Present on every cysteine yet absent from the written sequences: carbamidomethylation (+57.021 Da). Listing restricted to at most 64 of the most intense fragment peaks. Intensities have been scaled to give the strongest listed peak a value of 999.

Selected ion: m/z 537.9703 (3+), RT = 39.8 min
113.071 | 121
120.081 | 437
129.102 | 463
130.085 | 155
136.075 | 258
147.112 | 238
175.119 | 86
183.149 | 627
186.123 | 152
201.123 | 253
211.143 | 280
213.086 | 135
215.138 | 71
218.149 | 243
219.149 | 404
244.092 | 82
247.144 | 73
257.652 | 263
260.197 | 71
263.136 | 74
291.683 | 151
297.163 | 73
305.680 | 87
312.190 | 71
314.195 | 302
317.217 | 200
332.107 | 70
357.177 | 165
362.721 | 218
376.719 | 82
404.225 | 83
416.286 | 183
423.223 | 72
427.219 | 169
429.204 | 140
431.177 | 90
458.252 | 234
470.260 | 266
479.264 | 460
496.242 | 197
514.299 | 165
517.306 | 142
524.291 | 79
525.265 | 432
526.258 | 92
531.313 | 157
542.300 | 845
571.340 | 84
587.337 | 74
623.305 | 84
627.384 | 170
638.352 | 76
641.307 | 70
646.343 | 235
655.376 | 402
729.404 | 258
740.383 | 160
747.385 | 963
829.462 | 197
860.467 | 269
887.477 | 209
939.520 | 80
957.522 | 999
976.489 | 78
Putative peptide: GKENLIPLTDDVVAK
Assignment confidence: very strong
Not ruled out: none in contention
Elemental formula: C71H122N18O24
Monoisotopic mass: 1610.8879 Da
Error: +0.7 ppm
Intensity explained: 59%
Protein: Putative long-chain fatty acid CoA ligase (TGGT1_243800, S7VU20)
Residues: 295-309
Precursor neutral mass: 1610.889 Da
Order not fixed by the main ion series: G1-K2, E3-N4
Assignments: y1 147.11 | y2 218.15 | y3 317.22 | y4 416.29 | y5 531.31 | y6 646.34 | y7 747.39 | y8 860.47 | y9 957.52 | y9 2+ 479.26 | b2 186.12 | b4 429.20 | b6 655.38 | b7 2+ 376.72 | y1-H2O 129.10 | y1-NH3 130.09 | y2-NH3 201.12 | y9-H2O 939.52 | y9-H2O 2+ 470.26 | b5-NH3 525.27 | b5-NH3 2+ 263.14 | b6-NH3 638.35 | a6 627.38 | IP-CO internal 183.15 | IP internal 211.14 | LT internal 215.14 | EN internal 244.09 | PLT internal 312.19 | TDD internal 332.11 | ENL internal 357.18 | PLTD internal 427.22 | TDDV internal 431.18 | PLTDDV internal 641.31

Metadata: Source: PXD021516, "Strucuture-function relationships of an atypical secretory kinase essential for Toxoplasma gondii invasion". The sample analysed here came from Toxoplasma gondii GT1. Protein digestion was performed with trypsin. MS/MS acquired on Q Exactive Plus.